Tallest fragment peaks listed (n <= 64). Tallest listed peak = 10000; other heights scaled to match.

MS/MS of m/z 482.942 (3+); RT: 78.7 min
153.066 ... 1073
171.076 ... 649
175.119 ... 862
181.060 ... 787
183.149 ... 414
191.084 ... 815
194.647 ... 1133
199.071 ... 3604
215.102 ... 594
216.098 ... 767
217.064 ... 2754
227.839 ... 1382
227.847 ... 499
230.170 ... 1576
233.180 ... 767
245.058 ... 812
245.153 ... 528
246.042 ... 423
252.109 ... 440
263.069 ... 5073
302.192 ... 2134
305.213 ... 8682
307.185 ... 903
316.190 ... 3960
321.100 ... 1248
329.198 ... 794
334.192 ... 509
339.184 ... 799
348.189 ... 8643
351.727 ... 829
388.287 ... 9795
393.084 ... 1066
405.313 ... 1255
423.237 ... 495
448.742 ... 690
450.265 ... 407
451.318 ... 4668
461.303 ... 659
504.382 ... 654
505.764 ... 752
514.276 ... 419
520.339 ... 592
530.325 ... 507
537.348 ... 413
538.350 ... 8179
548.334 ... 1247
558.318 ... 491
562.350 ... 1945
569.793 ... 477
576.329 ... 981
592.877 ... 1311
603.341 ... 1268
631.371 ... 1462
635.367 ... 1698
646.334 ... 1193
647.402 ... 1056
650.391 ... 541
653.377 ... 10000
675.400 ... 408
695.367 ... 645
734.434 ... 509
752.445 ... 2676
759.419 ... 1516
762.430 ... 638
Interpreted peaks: y1 +K(tmtpro) (451.318), y2 +S (538.350), y3 +D (653.377), y4 +V (752.445), y5++ +K(tmtpro) (592.877), y6++ +D (650.391), b2 +M(ox)D (263.069), b3 +K(tmtpro) (695.367), b3++ (348.189), y2-H2O (520.339), y3-H2O (635.367), y4-H2O (734.434), b2-CH4SO (199.071), b2-H2O (245.058), b3-CH4SO (631.371), b3-H2O++ (339.184), internal-VD (215.102), internal-DK(tmtpro) (548.334), internal-DK(tmtpro)V (647.402), internal-DK(tmtpro)VD (762.430), tag ion (305.213)
Candidate sequences:
- M(ox)DK(tmtpro)VDSK(tmtpro) [0.99]
Bonds covered: 6 of 6
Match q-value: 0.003
Protein match: ATP-dependent RNA helicase DDX42 (DDX42, Q86XP3)
Position in protein: 909-915
Organism: Homo sapiens
Measured neutral mass: 1445.804 Da
Stretches of unproven order: none

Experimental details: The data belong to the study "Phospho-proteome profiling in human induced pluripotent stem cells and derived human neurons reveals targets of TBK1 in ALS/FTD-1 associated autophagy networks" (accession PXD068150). The sample material stems from Homo sapiens. Conditions of this sample: method: TMTpro 18-plex, Orbitrap HCD MS2. The sample was digested using trypsin. Precursors were fragmented using HCD.